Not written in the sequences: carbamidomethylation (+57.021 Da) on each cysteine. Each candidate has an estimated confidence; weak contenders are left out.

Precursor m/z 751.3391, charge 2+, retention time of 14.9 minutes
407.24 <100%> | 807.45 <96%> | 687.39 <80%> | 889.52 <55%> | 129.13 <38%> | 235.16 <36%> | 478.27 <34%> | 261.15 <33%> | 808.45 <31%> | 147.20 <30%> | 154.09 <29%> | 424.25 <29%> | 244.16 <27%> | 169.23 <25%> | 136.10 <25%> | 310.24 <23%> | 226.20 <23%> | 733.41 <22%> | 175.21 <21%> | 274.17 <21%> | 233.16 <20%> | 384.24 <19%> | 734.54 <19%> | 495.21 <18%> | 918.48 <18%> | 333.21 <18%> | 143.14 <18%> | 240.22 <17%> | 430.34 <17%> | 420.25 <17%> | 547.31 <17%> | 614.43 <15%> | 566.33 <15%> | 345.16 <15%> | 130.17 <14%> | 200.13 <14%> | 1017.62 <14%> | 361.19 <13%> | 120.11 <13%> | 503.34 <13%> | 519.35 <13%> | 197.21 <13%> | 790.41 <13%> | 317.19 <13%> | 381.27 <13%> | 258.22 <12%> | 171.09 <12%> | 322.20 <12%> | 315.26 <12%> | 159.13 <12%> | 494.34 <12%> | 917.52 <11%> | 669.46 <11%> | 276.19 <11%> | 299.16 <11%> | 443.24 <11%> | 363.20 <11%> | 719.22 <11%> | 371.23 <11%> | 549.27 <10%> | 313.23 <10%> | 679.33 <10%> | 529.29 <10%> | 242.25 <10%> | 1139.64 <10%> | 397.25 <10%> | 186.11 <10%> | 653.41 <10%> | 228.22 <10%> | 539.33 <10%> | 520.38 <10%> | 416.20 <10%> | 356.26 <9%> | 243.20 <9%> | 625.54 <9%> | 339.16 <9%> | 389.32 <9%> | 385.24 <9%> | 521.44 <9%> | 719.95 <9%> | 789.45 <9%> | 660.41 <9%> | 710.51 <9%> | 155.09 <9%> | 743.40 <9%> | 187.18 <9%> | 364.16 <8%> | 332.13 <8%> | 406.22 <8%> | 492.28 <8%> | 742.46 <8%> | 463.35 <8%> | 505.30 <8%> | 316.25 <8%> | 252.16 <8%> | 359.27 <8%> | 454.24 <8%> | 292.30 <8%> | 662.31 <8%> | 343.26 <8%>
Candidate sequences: {"SM(ox)QGFQPGSAAYNK": 0.99}
PTMs: oxidation on M2; Chemical formula: C64H96N18O22S; Precursor mass error: -2.1 ppm; Bonds covered: 11 of 13; Source protein: Intermembrane transport protein PqiB (pqiB, P43671); Neutral mass: 1500.664 Da; Order taken from the database: S1-M2, F5-Q6
Ions assigned:
120.11	imm. F
129.13	y1-H2O
136.10	imm. Y
147.20	y1
235.16	b2
244.16	y2-NH3
261.15	y2
345.16	b3-H2O
363.20	b3
406.22	y3-H2O
407.24	y3-NH3
420.25	b4
424.25	y3
478.27	y4-NH3
495.21	y4
539.33	a5
549.27	b5-H2O or y5-NH3
566.33	y5
653.41	y6
710.51	y7
742.46	parent-H2O²⁺
789.45	y8-H2O
790.41	y8-NH3
807.45	y8
808.45	y8+i
917.52	y9-H2O
918.48	y9-NH3 or b9-H2O
1139.64	y11

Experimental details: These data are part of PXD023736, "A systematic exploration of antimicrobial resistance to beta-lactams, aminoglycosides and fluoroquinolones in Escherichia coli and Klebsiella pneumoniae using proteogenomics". Organism: Escherichia coli. Conditions of this sample: material: cell pellet; medium: Mueller-Hinton II broth; time: overnight culture. Protein cleavage by trypsin. Precursors were fragmented using HCD; instrument: Orbitrap Fusion Lumos. Fragment tolerance: 0.5 m/z.